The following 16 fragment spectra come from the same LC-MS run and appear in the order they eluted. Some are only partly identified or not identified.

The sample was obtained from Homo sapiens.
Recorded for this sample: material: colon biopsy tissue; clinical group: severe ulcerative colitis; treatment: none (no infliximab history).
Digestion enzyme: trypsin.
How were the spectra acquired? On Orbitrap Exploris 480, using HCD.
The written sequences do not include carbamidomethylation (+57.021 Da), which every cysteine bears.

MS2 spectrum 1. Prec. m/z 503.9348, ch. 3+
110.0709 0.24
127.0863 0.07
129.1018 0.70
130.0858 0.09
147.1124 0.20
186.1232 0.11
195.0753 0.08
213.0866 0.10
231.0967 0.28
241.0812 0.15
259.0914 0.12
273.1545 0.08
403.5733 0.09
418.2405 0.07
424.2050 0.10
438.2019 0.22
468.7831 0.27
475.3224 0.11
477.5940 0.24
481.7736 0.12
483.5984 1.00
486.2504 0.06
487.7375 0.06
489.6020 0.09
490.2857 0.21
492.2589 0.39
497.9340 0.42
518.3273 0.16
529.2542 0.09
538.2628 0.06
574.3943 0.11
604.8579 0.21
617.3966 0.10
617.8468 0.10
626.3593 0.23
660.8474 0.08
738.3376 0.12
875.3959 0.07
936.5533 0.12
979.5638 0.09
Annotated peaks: imm. H at 110.0709; y1-H2O at 129.1018; y1-NH3 at 130.0858; y1 at 147.1124; internal GK at 186.1232; a2 at 231.0967; b2-H2O at 241.0812; b2 at 259.0914; internal SGK at 273.1545; b9-H2O^2 at 438.2019; y9-NH3^2 at 481.7736; b10-H2O^2 at 487.7375; y9^2 at 490.2857; precursor-H2O^3 at 497.9340; y4 at 518.3273; b11-H2O^2 at 538.2628; y5 at 617.3966; y12-NH3^2 at 617.8468; y12^2 at 626.3593; b8-H2O at 738.3376; b9-H2O at 875.3959; y9 at 979.5638
Best candidate: EESGKPGAHVTVK[Carbamyl]K, unlikely

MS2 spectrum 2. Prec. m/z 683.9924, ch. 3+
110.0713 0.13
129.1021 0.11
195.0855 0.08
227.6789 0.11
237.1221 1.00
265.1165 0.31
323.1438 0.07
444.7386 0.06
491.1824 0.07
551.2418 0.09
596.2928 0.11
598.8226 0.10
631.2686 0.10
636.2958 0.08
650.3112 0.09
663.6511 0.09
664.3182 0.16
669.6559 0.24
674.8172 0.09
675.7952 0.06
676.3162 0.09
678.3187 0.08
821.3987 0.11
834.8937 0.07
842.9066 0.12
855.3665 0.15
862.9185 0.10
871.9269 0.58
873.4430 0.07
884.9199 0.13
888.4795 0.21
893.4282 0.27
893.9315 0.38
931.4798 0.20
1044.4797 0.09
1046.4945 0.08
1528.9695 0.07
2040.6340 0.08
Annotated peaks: imm. H at 110.0713; y1-H2O at 129.1021; a2 at 237.1221; b2 at 265.1165; y8^2 at 444.7386; y10^2 at 598.8226; y16^3 at 650.3112; precursor-NH3^3 at 678.3187; y14^2 at 842.9066; y15-NH3^2 at 884.9199; y8 at 888.4795; y15^2 at 893.4282; y15^2 M+1 at 893.9315
Best candidate: TYTCNVDHK[Carbamyl]PSNTKVDK, unlikely / TYTCNVDHKPSNTK[Carbamyl]VDK, unlikely
Localization is not certain.

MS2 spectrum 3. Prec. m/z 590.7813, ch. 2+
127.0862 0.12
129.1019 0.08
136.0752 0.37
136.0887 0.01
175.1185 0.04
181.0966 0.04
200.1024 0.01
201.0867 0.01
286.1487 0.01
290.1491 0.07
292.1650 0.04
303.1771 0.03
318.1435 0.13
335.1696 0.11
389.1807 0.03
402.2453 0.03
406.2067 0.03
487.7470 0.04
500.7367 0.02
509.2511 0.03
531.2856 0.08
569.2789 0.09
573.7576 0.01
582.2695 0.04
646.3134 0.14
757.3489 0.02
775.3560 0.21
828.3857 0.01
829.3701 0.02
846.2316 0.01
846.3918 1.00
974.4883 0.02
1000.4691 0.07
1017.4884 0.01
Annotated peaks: imm. Y at 136.0752; y1 at 175.1185; internal AE at 201.0867; y2-NH3 at 286.1487; y2 at 303.1771; b2-NH3 at 318.1435; b2 at 335.1696; b3-NH3 at 389.1807; y3 at 402.2453; b3 at 406.2067; y8-NH3^2 at 500.7367; y8^2 at 509.2511; y4 at 531.2856; precursor-NH3^2 at 582.2695; y5 at 646.3134; y6-H2O at 757.3489; y6 at 775.3560; y7-H2O at 828.3857; y7-NH3 at 829.3701; y7 at 846.3918; y8-NH3 at 1000.4691; y8 at 1017.4884
Best candidate: YK[Carbamyl]AEDEVQR, probable
Mods: carbamylation on K2; Elemental formula: C49H77N15O19

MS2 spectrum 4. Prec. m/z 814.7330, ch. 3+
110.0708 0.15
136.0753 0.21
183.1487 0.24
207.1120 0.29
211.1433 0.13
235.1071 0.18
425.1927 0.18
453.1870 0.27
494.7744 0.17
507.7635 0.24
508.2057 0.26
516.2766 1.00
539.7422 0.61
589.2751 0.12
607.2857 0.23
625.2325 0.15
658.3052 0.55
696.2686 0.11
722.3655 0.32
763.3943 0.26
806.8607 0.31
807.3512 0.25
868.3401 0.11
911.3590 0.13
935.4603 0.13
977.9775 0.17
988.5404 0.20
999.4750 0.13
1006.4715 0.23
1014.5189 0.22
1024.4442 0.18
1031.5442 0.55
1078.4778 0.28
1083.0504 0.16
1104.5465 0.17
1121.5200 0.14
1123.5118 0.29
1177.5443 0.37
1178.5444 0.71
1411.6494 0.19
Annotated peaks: imm. H at 110.0708; imm. Y at 136.0753; a2 at 207.1120; b2 at 235.1071; y9-NH3^2 at 507.7635; y9^2 at 516.2766; y7 at 763.3943; y19^2 at 999.4750; y9-NH3 at 1014.5189; y9 at 1031.5442; y21^2 at 1104.5465; b14 at 1411.6494
Best candidate: YAPISGGDHAEVDVPK[Carbamyl]SQQATTK, possible

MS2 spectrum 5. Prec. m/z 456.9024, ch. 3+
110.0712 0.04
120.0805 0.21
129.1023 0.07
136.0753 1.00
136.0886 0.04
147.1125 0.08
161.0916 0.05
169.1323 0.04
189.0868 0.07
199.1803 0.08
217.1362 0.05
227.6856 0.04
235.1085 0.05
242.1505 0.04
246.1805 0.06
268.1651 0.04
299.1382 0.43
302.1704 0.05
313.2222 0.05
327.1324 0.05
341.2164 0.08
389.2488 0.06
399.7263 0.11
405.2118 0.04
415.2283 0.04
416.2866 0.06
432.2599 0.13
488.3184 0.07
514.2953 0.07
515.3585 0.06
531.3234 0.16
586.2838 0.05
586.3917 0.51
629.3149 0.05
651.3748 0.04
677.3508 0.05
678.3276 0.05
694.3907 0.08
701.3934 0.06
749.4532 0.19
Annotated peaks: y1-H2O at 129.1023; imm. Y at 136.0753; y1 at 147.1125; a2 at 161.0916; b2 at 189.0868; b3 at 302.1704; y3-NH3 at 415.2283; y3 at 432.2599; y4-NH3 at 514.2953; y4 at 531.3234; y5 at 694.3907
Best candidate: TSLMNQYVNK[Carbamyl]K, probable
Mods: carbamylation on K10; Elemental formula: C58H97N17O19S

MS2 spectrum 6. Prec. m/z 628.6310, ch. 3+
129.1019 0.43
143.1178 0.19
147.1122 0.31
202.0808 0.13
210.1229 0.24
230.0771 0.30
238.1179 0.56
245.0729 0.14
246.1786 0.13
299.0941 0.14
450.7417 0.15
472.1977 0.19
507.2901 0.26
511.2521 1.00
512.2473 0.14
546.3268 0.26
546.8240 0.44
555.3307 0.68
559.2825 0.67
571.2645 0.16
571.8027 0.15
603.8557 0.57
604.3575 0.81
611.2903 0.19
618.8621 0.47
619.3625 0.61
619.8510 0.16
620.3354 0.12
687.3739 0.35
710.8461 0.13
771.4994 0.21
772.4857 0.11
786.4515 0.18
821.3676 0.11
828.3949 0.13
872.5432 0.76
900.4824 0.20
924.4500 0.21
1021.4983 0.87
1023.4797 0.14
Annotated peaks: a2 at 202.0808; b2 at 230.0771; y8^2 at 511.2521; y9-NH3^2 at 559.2825; y7 at 924.4500; y8 at 1021.4983
Best candidate: NDSFGTQLPPMHQQQR, probable
Mods: none; Elemental formula: C79H122N26O26S

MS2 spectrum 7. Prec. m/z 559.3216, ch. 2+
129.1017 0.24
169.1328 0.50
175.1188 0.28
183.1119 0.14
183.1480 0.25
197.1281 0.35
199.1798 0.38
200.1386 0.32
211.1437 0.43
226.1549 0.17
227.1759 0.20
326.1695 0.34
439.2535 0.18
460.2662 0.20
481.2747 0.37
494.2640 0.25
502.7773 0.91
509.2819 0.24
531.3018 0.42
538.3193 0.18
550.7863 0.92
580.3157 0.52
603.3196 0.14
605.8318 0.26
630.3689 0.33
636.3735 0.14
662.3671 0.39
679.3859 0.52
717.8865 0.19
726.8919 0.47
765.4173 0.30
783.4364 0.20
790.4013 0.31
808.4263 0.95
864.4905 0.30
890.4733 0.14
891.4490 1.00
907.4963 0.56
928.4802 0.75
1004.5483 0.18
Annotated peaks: internal PV-CO at 169.1328; y1 at 175.1188; a2 at 183.1480; internal PV at 197.1281; b2 at 211.1437; internal PVE at 326.1695; b4 at 439.2535; y8-NH3^2 at 494.2640; y8^2 at 502.7773; y3 at 509.2819; b5 at 538.3193; y4 at 580.3157; y5-NH3 at 662.3671; y5 at 679.3859; y6 at 808.4263; y7-NH3 at 890.4733; y7 at 907.4963; y8 at 1004.5483
Best candidate: LPVEVAYK[Carbamyl]R, probable
Mods: carbamylation on K8; Elemental formula: C51H84N14O14

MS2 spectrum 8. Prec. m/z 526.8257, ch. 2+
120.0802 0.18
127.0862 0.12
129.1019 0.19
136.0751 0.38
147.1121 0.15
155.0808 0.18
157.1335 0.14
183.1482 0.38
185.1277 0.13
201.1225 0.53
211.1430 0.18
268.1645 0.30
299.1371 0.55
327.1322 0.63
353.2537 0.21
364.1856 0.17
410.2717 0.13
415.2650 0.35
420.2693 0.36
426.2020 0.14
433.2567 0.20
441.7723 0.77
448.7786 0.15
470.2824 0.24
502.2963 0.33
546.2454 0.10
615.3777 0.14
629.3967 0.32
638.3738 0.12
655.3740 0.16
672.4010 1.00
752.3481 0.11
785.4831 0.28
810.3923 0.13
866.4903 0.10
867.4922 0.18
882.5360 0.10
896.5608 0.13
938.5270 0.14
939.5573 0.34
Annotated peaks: internal GP-CO at 127.0862; y1-H2O at 129.1019; y1 at 147.1121; internal GP at 155.0808; internal PL-CO at 183.1482; internal LS at 201.1225; internal PL at 211.1430; b3 at 268.1645; y3 at 415.2650; y8-NH3^2 at 433.2567; y8^2 at 441.7723; y9^2 at 470.2824; y4 at 502.2963; y5 at 615.3777; y6-NH3 at 655.3740; y6 at 672.4010; y7 at 785.4831; y8 at 882.5360; y9 at 939.5573
Best candidate: IGPLGLSPK[Carbamyl]K, probable
Mods: carbamylation on K9; Elemental formula: C48H85N13O13

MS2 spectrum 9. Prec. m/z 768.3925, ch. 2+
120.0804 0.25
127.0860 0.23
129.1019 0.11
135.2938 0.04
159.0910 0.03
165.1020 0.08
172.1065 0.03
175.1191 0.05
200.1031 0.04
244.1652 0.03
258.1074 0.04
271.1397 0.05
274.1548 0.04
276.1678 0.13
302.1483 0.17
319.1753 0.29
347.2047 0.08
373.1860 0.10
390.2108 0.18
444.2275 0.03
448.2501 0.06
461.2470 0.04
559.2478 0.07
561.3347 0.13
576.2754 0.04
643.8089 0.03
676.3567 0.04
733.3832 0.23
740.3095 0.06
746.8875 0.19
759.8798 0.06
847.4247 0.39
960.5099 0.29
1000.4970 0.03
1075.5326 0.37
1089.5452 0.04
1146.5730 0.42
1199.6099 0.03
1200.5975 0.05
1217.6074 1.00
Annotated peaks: imm. F at 120.0804; y1 at 175.1191; internal AAD at 258.1074; y2 at 276.1678; b2-NH3 at 302.1483; b2 at 319.1753; y3 at 347.2047; b3-NH3 at 373.1860; b3 at 390.2108; b4-NH3 at 444.2275; y4 at 448.2501; b4 at 461.2470; b5-NH3 at 559.2478; y5 at 561.3347; b5 at 576.2754; y6 at 676.3567; y7 at 733.3832; precursor-NH3^2 at 759.8798; y8 at 847.4247; y9 at 960.5099; y10 at 1075.5326; y11 at 1146.5730; y12-H2O at 1199.6099; y12 at 1217.6074
Best candidate: FK[Carbamyl]AADLNGDLTATR, probable
Mods: carbamylation on K2; Elemental formula: C65H106N20O23

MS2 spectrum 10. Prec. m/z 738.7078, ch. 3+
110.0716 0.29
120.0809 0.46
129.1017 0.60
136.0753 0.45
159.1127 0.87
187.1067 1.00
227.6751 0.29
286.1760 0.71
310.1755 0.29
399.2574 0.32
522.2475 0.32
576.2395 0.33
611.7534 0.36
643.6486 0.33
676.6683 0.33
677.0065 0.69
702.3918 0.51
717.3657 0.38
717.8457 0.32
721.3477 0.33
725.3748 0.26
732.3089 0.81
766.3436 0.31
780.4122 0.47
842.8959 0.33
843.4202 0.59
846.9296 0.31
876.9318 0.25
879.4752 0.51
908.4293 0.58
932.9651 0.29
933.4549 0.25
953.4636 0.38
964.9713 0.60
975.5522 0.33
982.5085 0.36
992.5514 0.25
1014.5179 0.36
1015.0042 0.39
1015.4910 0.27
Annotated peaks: imm. H at 110.0716; imm. Y at 136.0753; a2 at 159.1127; b2 at 187.1067; b3 at 286.1760; y2 at 310.1755; b4 at 399.2574; y4 at 522.2475; y17^3 at 643.6486; y18^3 at 676.6683; y18^3 M+1 at 677.0065; y6 at 766.3436; b16^2 at 846.9296; y16^2 at 908.4293; y17-CH4SO^2 at 932.9651; y17^2 at 964.9713
Best candidate: SVVLMSHLGRPDGVPM[Oxidation]PDKY, likely / SVVLMSHLGRPDGVP[Oxidation]MPDKY, unlikely
Localization is not certain.

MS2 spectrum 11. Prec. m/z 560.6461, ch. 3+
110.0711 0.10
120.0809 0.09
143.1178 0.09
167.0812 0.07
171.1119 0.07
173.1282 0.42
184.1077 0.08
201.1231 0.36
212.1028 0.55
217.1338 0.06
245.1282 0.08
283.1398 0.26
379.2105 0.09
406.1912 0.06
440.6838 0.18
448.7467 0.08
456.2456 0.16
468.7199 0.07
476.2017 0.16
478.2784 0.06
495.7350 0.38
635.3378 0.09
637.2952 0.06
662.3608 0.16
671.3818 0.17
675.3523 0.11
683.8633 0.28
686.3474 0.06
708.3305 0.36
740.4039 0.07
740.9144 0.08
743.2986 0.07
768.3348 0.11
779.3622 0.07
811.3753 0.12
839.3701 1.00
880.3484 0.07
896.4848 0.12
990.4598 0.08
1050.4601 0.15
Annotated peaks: imm. H at 110.0711; imm. F at 120.0809; a2 at 173.1282; b2 at 201.1231; y11^3 at 456.2456; y10^2 at 635.3378; y5 at 671.3818; y11-NH3^2 at 675.3523; y11^2 at 683.8633; y12^2 at 740.4039
Best candidate: TVLPFVNTHPDK[Carbamyl]LR, possible

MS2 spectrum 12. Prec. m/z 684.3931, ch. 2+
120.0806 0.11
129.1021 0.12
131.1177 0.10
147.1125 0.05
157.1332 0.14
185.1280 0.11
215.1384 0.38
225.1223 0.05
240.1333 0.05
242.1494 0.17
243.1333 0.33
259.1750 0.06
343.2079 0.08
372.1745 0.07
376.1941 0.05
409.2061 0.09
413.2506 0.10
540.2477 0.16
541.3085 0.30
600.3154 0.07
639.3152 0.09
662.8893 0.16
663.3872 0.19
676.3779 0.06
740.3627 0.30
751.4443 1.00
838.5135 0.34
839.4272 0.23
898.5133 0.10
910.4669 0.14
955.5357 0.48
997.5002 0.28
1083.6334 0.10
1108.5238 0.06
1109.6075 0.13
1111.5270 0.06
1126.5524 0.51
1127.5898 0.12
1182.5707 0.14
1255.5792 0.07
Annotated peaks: imm. F at 120.0806; b2-NH3 at 225.1223; b2 at 242.1494; y3 at 343.2079; internal K[Carbamyl]GF at 376.1941; b3 at 413.2506; y5 at 541.3085; b5-NH3 at 600.3154; y7 at 751.4443; y8 at 898.5133; y9 at 955.5357; y10-NH3 at 1109.6075
Best candidate: LQK[Carbamyl]GFPLPTPAR, probable
Mods: carbamylation on K3; Elemental formula: C63H102N18O16

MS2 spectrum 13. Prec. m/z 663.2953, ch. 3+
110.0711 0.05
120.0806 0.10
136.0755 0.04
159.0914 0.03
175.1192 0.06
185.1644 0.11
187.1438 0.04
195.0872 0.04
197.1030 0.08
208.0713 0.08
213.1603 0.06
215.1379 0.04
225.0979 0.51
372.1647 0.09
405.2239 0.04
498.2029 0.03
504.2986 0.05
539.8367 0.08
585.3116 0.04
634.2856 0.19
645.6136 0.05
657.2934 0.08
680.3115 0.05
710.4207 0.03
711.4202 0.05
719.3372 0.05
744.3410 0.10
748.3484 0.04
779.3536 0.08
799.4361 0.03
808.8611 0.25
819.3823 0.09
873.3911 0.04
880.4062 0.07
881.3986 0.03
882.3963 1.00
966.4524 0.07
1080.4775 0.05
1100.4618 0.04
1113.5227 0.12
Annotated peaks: no ion series assigned
Best candidate: none found

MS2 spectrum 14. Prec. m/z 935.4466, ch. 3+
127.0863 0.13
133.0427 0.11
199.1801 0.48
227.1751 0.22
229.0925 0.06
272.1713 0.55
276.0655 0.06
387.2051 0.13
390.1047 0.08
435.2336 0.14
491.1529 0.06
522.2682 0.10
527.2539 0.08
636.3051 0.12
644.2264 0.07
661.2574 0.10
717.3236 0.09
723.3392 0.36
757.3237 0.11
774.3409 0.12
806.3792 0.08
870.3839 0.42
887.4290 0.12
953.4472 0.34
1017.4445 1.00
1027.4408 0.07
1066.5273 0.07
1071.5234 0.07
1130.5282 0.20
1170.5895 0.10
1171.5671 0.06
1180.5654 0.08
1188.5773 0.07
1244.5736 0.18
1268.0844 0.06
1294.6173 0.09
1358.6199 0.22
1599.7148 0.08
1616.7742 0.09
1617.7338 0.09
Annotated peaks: imm. C(cam) at 133.0427; a2 at 199.1801; b2 at 227.1751; internal NN at 229.0925; y2 at 272.1713; internal CD at 276.0655; b3 at 387.2051; internal CDN at 390.1047; y3 at 435.2336; internal CDNT at 491.1529; y4 at 522.2682; y5 at 636.3051; b6 at 717.3236; y6 at 723.3392; b7-NH3 at 757.3237; b7 at 774.3409; y7-CH4SO at 806.3792; y7 at 870.3839; b8 at 887.4290; y8-CH4SO at 953.4472; y8 at 1017.4445; y9-CH4SO at 1066.5273; b10-H2O at 1071.5234; y9 at 1130.5282; b11-H2O at 1170.5895; b11-NH3 at 1171.5671; y10-CH4SO at 1180.5654; b11 at 1188.5773; y10 at 1244.5736; y11-CH4SO at 1294.6173; y11 at 1358.6199; y13-NH3 at 1599.7148
Best candidate: IICDNTGITTVSK[Carbamyl]NNIFM[Oxidation]SNSYPR, probable
Mods: carbamylation on K13 and oxidation on M18; Elemental formula: C118H190N34O41S2

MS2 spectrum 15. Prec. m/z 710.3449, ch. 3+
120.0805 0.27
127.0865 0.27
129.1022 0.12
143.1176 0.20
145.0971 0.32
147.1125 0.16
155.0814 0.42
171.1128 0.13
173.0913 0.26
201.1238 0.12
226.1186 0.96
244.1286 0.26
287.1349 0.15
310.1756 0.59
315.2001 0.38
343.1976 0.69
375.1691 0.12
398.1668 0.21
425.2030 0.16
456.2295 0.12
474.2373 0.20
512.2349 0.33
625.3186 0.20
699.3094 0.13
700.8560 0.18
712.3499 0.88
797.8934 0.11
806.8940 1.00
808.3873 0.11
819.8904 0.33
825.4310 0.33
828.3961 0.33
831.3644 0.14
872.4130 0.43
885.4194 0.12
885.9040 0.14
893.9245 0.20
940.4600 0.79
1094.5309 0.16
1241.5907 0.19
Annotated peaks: imm. F at 120.0805; y1-H2O at 129.1022; internal AV-CO at 143.1176; a2 at 145.0971; y1 at 147.1125; b2-H2O at 155.0814; internal AV at 171.1128; b2 at 173.0913; internal IS at 201.1238; b3-H2O at 226.1186; b3 at 244.1286; internal K[Carbamyl]D at 287.1349; y2 at 310.1756; a4 at 315.2001; b4 at 343.1976; internal PDGQ at 398.1668; y3 at 425.2030; b5-H2O at 456.2295; b5 at 474.2373; y4 at 512.2349; y5 at 625.3186; y6 at 712.3499; y14-NH3^2 at 819.8904; y7 at 825.4310; y14^2 at 828.3961; y15^2 at 893.9245; y8 at 940.4600; y9-NH3 at 1094.5309
Best candidate: ATAVMPDGQFK[Carbamyl]DISLSDYK, likely

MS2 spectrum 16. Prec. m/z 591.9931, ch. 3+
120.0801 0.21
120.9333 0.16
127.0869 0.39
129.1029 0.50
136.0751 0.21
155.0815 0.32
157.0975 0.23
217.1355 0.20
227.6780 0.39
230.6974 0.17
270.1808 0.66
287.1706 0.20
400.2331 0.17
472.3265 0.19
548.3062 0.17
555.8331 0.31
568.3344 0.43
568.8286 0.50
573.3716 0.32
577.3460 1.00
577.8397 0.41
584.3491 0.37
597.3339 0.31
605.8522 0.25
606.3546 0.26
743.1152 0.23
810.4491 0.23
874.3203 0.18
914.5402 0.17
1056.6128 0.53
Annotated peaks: internal GP-CO at 127.0869; a2 at 129.1029; imm. Y at 136.0751; internal GP at 155.0815; b2 at 157.0975; b3 at 270.1808; y4 at 472.3265; y11-H2O^2 at 568.3344; y11-NH3^2 at 568.8286; y5 at 573.3716; y11^2 at 577.3460; y12-NH3^2 at 597.3339; y12^2 at 605.8522; y12^2 M+1 at 606.3546; y10 at 1056.6128
Best candidate: GVLMYGPPGTGK[Carbamyl]TLLAR, unlikely